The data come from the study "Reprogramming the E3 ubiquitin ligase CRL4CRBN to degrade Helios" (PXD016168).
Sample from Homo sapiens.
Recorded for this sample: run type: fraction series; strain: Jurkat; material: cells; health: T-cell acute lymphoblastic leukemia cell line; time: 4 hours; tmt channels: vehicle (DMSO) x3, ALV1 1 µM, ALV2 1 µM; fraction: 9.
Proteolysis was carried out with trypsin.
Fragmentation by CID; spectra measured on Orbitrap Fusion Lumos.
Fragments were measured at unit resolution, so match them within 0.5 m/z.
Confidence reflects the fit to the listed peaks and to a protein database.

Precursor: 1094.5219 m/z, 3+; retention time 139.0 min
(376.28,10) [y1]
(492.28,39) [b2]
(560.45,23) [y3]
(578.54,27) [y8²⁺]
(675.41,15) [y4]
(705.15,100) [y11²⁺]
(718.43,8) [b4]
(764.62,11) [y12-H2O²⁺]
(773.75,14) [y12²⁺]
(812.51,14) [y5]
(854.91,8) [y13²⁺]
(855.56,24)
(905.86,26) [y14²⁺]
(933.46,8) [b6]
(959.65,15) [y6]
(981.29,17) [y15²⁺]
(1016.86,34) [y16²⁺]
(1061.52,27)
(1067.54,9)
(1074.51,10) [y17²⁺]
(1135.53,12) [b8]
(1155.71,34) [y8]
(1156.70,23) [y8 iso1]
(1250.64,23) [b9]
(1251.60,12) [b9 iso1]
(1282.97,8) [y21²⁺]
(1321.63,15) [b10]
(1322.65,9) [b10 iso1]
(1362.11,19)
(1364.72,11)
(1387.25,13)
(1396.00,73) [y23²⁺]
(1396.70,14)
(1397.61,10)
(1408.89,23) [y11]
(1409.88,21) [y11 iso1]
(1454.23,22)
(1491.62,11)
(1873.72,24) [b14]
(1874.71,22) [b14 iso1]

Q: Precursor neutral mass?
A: By the relation M = (m/z − 1.00728) × 3, M is 3280.544 Da.

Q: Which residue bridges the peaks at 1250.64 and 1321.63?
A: The residue matching the gap of 70.99 is alanine (A), residue mass 71.04.

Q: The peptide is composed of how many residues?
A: A total of 25 residues.

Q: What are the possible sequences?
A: (tmt)-FDPETNSDDAC(triox)TYHPGVPVFHDALK(tmt) [90%]

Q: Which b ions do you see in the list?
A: b2, b4, b6, b8, b9, b10 and b14.

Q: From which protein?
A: Cysteine and histidine-rich domain-containing protein 1 (CHORDC1, Q9UHD1), residues 14 to 38.